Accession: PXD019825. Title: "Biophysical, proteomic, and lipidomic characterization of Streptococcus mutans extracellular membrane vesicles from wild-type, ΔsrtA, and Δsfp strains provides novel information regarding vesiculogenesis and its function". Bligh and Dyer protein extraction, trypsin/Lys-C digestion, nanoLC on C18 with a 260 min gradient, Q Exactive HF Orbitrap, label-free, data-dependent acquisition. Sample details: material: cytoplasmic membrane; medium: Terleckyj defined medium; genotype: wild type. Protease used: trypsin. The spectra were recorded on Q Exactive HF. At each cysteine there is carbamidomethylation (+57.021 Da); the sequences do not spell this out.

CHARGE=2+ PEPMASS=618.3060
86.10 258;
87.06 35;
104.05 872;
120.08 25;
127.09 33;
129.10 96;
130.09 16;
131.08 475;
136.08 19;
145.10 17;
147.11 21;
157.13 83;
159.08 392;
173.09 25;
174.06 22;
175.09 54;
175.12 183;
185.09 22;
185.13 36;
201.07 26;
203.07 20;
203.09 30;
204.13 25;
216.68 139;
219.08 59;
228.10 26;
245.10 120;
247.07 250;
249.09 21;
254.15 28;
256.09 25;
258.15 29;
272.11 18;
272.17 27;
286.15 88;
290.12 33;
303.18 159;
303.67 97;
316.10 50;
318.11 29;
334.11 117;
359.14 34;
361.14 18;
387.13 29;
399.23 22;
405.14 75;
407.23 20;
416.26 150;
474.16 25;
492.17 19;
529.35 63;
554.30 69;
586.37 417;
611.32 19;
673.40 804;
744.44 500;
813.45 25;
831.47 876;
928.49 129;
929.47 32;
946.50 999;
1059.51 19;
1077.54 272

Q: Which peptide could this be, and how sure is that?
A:
1. SAMDSASGLIQR (confident)

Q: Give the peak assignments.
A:
y9: 946.50
y8: 831.47
Imm-M: 104.05
y6: 673.40
y7: 744.44
a2: 131.08
y5: 586.37
b2: 159.08
y10: 1077.54
Imm-L/I: 86.10
int(MD): 247.07
y1: 175.12
y2: 303.18
y3: 416.26
y9-18: 928.49
int(MDS): 334.11
y2-17: 286.15
b4: 405.14
y4: 529.35
int(MD-28): 219.08
int(AM-28): 175.09
int(MDS-18): 316.10
b3: 290.12
y9-17: 929.47
int(AM): 203.09
int(AMD): 318.11
b4-18: 387.13
int(SGL): 258.15
y8-18: 813.45
b5-18: 474.16
y3-17: 399.23
y8-18^2+: 407.23
int(DS): 203.07
b5: 492.17
int(DSAS): 361.14
b3-18: 272.11

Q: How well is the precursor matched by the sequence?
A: The deviation from the calculated m/z of 618.3061 is -0.1 ppm.

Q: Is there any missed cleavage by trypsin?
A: No site was missed.

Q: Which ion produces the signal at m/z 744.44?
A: That's y7 at m/z 744.44, in other words the last 7 residues (ASGLIQR), charge 1+.